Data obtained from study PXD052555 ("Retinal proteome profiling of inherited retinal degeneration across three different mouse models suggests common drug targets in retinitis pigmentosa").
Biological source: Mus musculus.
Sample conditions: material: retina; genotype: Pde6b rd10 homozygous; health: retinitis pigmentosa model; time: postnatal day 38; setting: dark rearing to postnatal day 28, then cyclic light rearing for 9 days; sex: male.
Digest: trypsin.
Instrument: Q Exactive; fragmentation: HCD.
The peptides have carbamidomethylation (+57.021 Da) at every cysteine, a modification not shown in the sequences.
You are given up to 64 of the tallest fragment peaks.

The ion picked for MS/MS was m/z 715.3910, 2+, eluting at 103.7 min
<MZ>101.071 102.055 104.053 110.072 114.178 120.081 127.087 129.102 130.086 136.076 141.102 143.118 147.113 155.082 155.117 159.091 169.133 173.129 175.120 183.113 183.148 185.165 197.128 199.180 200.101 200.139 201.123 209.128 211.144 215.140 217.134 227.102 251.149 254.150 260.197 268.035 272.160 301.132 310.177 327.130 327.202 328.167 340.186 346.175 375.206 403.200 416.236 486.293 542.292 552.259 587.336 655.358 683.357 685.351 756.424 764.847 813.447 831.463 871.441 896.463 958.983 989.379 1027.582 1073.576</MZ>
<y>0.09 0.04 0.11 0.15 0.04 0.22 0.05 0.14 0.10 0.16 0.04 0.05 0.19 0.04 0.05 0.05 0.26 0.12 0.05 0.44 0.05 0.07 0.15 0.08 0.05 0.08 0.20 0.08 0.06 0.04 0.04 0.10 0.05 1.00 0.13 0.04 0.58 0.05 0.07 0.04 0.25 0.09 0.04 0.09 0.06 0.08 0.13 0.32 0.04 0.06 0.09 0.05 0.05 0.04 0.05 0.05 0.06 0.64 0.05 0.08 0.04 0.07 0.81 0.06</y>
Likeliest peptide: LSAMPVPFTPELK
Estimated probability: 99%
Formula: C67H108N14O18S
Error: -0.9 ppm
Intensity explained: 72%
Cleavages seen: 8 of 12
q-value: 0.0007
Protein: High mobility group nucleosome-binding domain-containing protein 5 (Hmgn5, Q9JL35)
Location: 21-33
Residues the ladder does not order: L1-S2, P5-V6, P7-F8, P10-E11
Fragment annotation: 102.055 is imm(E), 104.053 is imm(M), 120.081 is imm(F), 129.102 is y1-H2O, 130.086 is y1-NH3, 147.113 is y1, 169.133 is int. PV-CO, 173.129 is a2, 183.113 is b2-H2O, 197.128 is int. PV, 201.123 is b2, 227.102 is int. PE, 254.150 is b3-H2O, 260.197 is y2, 272.160 is b3, 328.167 is int. MPV, 340.186 is int. PEL, 346.175 is int. PFT, 375.206 is a4, 403.200 is b4, 416.236 is y7++, 486.293 is y4, 587.336 is y5, 685.351 is int. PFTPEL, 813.447 is y7-H2O, 831.463 is y7, 1027.582 is y9